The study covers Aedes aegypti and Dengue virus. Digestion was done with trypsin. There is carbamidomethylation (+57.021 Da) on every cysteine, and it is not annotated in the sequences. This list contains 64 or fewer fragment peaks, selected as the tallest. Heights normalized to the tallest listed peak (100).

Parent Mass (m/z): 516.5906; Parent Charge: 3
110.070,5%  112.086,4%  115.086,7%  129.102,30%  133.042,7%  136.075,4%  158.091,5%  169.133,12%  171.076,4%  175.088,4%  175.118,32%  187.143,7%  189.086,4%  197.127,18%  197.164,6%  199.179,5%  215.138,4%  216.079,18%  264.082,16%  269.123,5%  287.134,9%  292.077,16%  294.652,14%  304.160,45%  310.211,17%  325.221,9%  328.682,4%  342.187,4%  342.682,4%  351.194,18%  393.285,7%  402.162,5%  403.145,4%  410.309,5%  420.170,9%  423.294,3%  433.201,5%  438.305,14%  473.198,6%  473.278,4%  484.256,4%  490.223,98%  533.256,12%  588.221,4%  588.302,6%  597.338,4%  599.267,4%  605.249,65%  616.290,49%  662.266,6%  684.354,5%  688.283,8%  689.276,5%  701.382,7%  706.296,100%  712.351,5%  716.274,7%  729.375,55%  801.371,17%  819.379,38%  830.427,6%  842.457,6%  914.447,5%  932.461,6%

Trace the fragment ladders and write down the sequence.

The precursor, m/z 516.5906 with charge state 3+, has neutral mass 1546.750 Da.

y series read C-terminus first; origin at water plus a proton (19.018):
y1 175.118: +156.100 = R
y2 304.160: +129.042 = E
y3 433.201: +129.041 = E
y4 490.223: +57.022 = G
y5 605.249: +115.026 = D
y6 706.296: +101.047 = T
y7 819.379: +113.083 = L/I
y8 932.461: +113.082 = L/I
Between the last y ion and the whole peptide (MH+): 615.30 = a gap of unknown composition

Series: b; read from: N-terminus; start: a proton (1.007):
b2 292.077: +291.070 = a mass that would fit C(+57.02) + M
b3 420.170: +128.093 = K
b5 616.290: +196.120 = a mass that would fit P + V
b6 729.375: +113.085 = L/I
b7 842.457: +113.082 = L/I

The steps fix [gap 291.070]K[gap 196.120]LLTDGEER, where a mass stands for residues that they leave open. L stands for leucine or isoleucine, which have the same mass.

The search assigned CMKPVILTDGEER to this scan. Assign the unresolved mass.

The gap of 291.070 is C(cam)M, calculated 291.071.
The gap of 196.120 is PV, calculated 196.121.
Total: 1546.748 Da calculated, 1546.750 Da from the precursor.

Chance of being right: 99%
Explained peaks: [(112.086, "imm. R-NH3"), (133.042, "a1"), (158.091, "y1-NH3"), (169.133, "internal PV-CO"), (175.118, "y1"), (187.143, "internal LT-CO"), (197.127, "internal PV"), (215.138, "internal LT"), (264.082, "a2"), (287.134, "y2-NH3"), (292.077, "b2"), (304.160, "y2"), (310.211, "internal PVI"), (325.221, "internal KPV"), (402.162, "b3-H2O"), (403.145, "b3-NH3"), (420.170, "b3"), (423.294, "internal PVIL"), (433.201, "y3"), (438.305, "internal KPVI"), (473.198, "y4-NH3"), (490.223, "y4"), (588.221, "y5-NH3"), (599.267, "b5-NH3"), (605.249, "y5"), (616.290, "b5"), (688.283, "y6-H2O"), (689.276, "y6-NH3"), (701.382, "a6"), (706.296, "y6"), (712.351, "b6-NH3"), (729.375, "b6"), (801.371, "y7-H2O"), (819.379, "y7"), (842.457, "b7"), (914.447, "y8-H2O"), (932.461, "y8")]